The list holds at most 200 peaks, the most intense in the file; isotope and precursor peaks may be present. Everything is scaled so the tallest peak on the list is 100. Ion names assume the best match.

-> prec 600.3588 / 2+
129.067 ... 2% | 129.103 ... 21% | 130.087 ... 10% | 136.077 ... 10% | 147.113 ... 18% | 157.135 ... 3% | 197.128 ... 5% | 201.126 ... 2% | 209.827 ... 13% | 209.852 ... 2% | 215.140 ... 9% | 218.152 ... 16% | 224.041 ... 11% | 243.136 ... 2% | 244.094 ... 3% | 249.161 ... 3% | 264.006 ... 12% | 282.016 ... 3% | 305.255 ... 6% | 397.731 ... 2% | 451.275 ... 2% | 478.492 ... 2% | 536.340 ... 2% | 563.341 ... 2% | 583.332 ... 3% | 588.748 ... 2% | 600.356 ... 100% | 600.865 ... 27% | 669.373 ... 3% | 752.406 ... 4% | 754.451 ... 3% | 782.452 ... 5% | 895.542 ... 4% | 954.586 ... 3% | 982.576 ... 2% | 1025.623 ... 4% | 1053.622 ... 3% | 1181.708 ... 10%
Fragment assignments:
- 129.10: y1-18
- 130.09: y1-17
- 147.11: y1
- 201.13: y2-17
- 215.14: a2
- 218.15: y2
- 243.14: b2
- 669.37: b6
- 782.45: b7
- 895.54: b8
- 954.59: a9
- 982.58: b9
- 1025.62: a10
- 1053.62: b10
Hits: {"EIGRVNLLSAK": "99%"}
Mods: none | Monoisotopic mass: 1198.7034 Da | Error: -0.3 ppm | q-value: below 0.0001 | Measured neutral mass: 1198.703 Da | Residues whose order the peaks leave open: E1-I2, G3-N6

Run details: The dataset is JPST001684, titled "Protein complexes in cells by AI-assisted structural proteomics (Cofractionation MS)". Origin (species): Bacillus subtilis subsp. subtilis str. 168. Sample details: strain: 168. Protease used: trypsin. The measurements were made on Q Exactive.